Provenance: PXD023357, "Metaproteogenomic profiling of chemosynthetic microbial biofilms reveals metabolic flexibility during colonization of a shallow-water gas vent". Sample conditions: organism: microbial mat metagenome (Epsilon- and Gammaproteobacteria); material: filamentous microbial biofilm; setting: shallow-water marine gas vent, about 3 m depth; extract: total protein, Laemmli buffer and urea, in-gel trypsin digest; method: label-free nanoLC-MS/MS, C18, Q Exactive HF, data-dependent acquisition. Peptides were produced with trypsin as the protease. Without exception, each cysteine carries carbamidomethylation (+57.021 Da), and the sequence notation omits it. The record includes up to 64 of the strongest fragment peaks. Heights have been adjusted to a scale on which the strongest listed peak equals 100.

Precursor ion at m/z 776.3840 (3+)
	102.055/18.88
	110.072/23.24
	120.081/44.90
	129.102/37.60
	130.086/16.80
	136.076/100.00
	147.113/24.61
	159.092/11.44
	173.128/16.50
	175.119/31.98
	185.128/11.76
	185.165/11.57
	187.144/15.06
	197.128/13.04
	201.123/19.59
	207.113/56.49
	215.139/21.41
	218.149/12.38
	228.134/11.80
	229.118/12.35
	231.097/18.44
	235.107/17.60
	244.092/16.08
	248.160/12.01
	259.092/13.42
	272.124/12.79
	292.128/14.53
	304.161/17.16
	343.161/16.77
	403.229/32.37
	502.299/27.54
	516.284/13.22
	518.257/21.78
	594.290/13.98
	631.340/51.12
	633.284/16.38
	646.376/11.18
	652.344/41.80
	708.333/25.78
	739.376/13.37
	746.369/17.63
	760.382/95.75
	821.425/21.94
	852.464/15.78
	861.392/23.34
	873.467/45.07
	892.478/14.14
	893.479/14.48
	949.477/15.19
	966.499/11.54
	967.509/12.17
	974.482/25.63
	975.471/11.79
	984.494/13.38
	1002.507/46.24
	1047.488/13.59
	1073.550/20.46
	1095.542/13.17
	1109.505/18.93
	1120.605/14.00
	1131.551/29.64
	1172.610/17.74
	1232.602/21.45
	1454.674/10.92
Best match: LGLTMITICNTCQLNSQMTK (high, 90%)
Calculated mass: 2326.1153 Da
Error: +6.4 ppm
Share of listed intensity explained: 14%
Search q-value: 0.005
Neutral mass: 2326.130 Da
Interpreted peaks:
- y(1), 147.113
- y(2), 248.160
- y(5), 594.290
- y(6), 708.333
- y(7), 821.425
- y(8), 949.477
- y(9), 1109.505
- b(5), 516.284
- y(1)-H2O, 129.102
- y(1)-NH3, 130.086